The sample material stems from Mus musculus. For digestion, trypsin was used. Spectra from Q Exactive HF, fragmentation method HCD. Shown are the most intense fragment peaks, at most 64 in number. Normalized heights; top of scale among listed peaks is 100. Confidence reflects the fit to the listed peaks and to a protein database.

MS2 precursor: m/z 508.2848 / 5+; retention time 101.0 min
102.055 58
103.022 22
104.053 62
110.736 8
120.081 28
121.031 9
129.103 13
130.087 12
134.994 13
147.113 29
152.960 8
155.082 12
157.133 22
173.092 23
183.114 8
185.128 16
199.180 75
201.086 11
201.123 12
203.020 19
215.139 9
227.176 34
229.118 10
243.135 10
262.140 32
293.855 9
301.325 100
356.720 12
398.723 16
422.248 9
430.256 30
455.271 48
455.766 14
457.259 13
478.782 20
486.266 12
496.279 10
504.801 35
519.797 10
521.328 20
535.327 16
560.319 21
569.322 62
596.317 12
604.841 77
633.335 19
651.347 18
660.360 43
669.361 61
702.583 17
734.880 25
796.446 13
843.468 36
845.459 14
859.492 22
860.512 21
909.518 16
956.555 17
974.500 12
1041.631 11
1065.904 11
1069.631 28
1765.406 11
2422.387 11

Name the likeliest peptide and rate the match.
LLETVRFPLMEAEVLQRLHDK
Probability: 99%

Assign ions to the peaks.
147.113 [y1], 262.140 [y2], 796.446 [y6], 398.723 [y6++], 909.518 [y7], 455.271 [y7++], 504.801 [y8++], 569.322 [y9++], 604.841 [y10++], 669.361 [y11++], 734.880 [y12++], 227.176 [b2], 457.259 [b4], 356.720 [b6++], 859.492 [b7], 430.256 [b7++], 956.555 [b8], 478.782 [b8++], 1069.631 [b9], 535.327 [b9++], 129.103 [y1-H2O], 130.087 [y1-NH3], 651.347 [y5-NH3], 496.279 [y8-NH3++], 560.319 [y9-H2O++], 596.317 [y10-NH3++], 660.360 [y11-H2O++], 199.180 [a2], 173.092 [internal EA-CO], 183.114 [internal TV-H2O], 201.086 [internal EA], 201.123 [internal TV], 215.139 [internal LE-CO], 229.118 [internal EV], 243.135 [internal LE], 486.266 [internal ETVR], 102.055 [imm E], 104.053 [imm M], 120.081 [imm F]

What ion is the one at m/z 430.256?
The peak at m/z 430.256 belongs to b7++, i.e. the first 7 residues (LLETVRF), charge 2+.

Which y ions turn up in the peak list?
y1, y2, y6, y7, y8, y9, y10, y11 and y12.